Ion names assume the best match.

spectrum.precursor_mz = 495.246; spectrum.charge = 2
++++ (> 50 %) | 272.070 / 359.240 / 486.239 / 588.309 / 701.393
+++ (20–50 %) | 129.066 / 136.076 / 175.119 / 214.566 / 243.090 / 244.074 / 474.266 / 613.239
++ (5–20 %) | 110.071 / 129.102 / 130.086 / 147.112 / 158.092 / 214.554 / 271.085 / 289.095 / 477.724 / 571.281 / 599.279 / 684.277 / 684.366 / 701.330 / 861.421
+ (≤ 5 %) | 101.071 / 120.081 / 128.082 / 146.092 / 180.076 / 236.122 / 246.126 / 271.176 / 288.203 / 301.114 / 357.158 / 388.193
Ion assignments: [(101.071, "a(1)"), (158.092, "y(1)-NH3"), (175.119, "y(1)"), (271.085, "b(2)-H2O"), (271.176, "y(2)-NH3"), (272.070, "b(2)-NH3"), (288.203, "y(2)"), (289.095, "b(2)"), (301.114, "internal NDA"), (359.240, "y(3)"), (474.266, "y(4)"), (486.239, "parent-H2O^2"), (571.281, "y(5)-NH3"), (588.309, "y(5)"), (613.239, "b(5)-H2O"), (684.277, "b(6)-H2O"), (684.366, "y(6)-NH3"), (701.393, "y(6)"), (861.421, "y(7)")]
Ranked matches: {"QC[+57.0215]INDALR": "99%"}
Modified residues: carbamidomethylation on C2
Formula: C39H68N14O14S
Intensity explained: 68%
Bonds covered: 7 of 7
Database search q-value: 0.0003
From protein: High affinity branched-chain amino acid ABC transporter, periplasmic amino acid-binding protein (NAMH_0078, B9L7B1)
Precursor neutral mass: 988.477 Da
Order taken from the database: none

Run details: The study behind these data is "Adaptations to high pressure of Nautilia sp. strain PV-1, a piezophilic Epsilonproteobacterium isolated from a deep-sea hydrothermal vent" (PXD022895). The analysed material came from Nautilia sp. PV-1. Proteins were proteolysed with trypsin. MS used: Q Exactive HF.